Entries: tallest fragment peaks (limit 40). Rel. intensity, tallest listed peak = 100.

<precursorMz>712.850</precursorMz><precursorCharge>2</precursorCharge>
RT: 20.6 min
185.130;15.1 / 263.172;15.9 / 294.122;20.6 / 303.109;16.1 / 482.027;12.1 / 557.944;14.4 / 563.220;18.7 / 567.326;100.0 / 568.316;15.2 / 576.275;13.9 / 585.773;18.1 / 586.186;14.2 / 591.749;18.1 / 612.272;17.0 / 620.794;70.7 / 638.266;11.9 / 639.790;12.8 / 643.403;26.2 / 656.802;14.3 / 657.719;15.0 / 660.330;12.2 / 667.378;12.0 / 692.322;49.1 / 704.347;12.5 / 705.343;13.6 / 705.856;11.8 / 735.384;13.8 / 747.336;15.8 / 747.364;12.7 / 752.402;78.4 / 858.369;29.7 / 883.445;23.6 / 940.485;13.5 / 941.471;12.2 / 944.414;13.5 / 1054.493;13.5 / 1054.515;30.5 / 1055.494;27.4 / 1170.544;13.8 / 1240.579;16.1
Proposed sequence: LAADNGMGQPVSHK, probability 0.99
Modified residues: none; Formula: C59H97N19O20S; Calculated mass: 1423.6878 Da; Share of listed intensity explained: 52%; Cleavages seen: 8 of 13; Species: Candidatus Lokiarchaeum; Precursor neutral mass: 1423.685 Da; Order not shown by the fragments: L1-A2, A3-D4, G8-Q9, P10-V11, S12-H13
Peak annotations:
| m/z | ion |
|---|---|
| 185.130 | b2 |
| 567.326 | y5 |
| 576.275 | y11-H2O++ |
| 612.272 | y12-NH3++ |
| 620.794 | y12++ |
| 639.790 | b13++ |
| 704.347 | precursor-NH3++ |
| 735.384 | y7-NH3 |
| 752.402 | y7 |
| 858.369 | b9 |
| 883.445 | y8 |
| 940.485 | y9 |
| 1054.493 | b11 |
| 1054.515 | y10 |
| 1240.579 | y12 |

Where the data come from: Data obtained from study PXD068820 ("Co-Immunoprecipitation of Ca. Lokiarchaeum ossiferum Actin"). Sampled organism(s): Candidatus Lokiarchaeum ossiferum. Sample details: material: formaldehyde-crosslinked cell lysate; treatment: anti-Lokiactin antibody pull-down; extract: immunoprecipitation, on-bead digest. Enzyme used for proteolysis: trypsin. The mass spectrometer was timsTOF HT.